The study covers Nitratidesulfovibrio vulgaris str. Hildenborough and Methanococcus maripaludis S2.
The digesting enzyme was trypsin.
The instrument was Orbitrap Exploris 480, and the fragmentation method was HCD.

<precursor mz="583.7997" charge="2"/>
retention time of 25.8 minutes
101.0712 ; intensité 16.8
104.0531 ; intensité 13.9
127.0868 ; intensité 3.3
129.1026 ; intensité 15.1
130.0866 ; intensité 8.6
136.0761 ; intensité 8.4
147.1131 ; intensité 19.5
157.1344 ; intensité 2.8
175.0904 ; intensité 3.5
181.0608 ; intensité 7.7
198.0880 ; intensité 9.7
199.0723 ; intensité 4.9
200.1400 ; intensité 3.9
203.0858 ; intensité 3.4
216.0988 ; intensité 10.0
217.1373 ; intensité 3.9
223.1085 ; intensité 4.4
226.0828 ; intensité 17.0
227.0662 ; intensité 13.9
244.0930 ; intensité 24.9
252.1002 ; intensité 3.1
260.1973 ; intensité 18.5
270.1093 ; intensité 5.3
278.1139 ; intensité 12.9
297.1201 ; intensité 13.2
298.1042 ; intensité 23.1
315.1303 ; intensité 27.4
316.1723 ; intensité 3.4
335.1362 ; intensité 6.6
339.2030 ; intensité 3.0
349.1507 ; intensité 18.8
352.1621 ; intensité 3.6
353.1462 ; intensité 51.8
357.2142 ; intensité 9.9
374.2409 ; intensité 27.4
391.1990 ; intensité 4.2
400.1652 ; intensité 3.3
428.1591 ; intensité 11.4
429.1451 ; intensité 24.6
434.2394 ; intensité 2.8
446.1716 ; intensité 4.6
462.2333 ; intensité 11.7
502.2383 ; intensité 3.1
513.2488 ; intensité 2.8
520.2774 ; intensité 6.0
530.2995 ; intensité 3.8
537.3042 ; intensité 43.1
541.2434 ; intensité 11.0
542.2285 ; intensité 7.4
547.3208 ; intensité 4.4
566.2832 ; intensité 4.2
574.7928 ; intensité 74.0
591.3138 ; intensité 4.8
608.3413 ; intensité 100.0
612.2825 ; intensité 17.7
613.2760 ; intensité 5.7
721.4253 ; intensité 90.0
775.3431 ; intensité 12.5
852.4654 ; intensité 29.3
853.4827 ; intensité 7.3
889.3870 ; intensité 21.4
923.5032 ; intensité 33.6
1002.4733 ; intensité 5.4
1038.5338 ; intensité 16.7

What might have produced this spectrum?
{"QDAMLAYNLK": "99%"}

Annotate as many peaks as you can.
101.07 a1
104.05 imm(M)
129.10 y1-H2O
130.09 y1-NH3
136.08 imm(Y)
147.11 y1
175.09 int(AM-CO)
203.09 int(AM)
216.10 a2
226.08 b2-H2O
227.07 b2-NH3
244.09 b2
260.20 y2
278.11 int(YN)
297.12 b3-H2O
298.10 b3-NH3
315.13 b3
316.17 int(AML)
349.15 int(AYN)
357.21 y3-NH3
374.24 y3
391.20 int(YNL)
428.16 b4-H2O
429.15 b4-NH3
446.17 b4
462.23 int(LAYN)
520.28 y4-NH3
537.30 y4
541.24 b5-H2O
542.23 b5-NH3
574.79 precursor-H2O 2+
591.31 y5-NH3
608.34 y5
612.28 b6-H2O
721.43 y6
775.34 b7-H2O
852.47 y7
889.39 b8-H2O
923.50 y8
1002.47 b9-H2O
1038.53 y9

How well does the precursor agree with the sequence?
The error is +4.0 ppm relative to the theoretical m/z of 583.7973.

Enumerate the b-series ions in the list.
b2, b3 and b4.

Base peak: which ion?
The peak at m/z 608.3413 comes from y5, that is, the last 5 residues (AYNLK), charge 1+.

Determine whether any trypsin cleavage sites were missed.
None.